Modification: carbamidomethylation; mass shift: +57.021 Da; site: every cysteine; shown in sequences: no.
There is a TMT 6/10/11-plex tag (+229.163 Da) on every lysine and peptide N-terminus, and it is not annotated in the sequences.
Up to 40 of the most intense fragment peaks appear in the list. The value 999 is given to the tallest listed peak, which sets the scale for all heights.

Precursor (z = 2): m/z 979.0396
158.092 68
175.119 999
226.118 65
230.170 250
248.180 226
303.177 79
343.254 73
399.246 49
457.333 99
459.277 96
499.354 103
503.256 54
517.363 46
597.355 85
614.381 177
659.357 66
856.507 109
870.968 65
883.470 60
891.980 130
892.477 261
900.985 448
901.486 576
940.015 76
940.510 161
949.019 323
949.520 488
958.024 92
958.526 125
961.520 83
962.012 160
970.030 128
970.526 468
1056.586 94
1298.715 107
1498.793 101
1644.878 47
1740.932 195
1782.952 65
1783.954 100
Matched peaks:
  175.12 y(1)
  901.49 y(7)
  970.53 p-NH3 2+
  892.48 b(13) 2+ M+1
  230.17 whole tag
  614.38 b(3)
  891.98 b(13) 2+
  970.03 p-H2O 2+
  856.51 b(5)
  1298.72 b(9)
  499.35 b(2)
  1498.79 b(11)
  1783.95 b(13) M+1
  459.28 y(3)
  1056.59 b(7)
  597.36 b(3)-NH3
  343.25 b(1)
  158.09 y(1)-NH3
  659.36 y(5)
  1782.95 b(13)
  883.47 y(7)-H2O
First choice: IRDLEAELEAEQRR
Assignment confidence: secure
Mods: only the fixed ones; Formula: C79[13C]4H142N25[15N]O28; Measured neutral mass: 1956.065 Da; Order not fixed by the main ion series: L4-E5, A6-E7, L8-E9, A10-E11, Q12-R13

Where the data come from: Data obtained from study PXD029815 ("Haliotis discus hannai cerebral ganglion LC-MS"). Source organism: Haliotis discus hannai. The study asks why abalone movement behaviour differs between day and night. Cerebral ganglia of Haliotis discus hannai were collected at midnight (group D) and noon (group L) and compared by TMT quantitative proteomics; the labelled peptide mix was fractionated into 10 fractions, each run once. Digested with trypsin. Spectra from LTQ FT, fragmentation method HCD.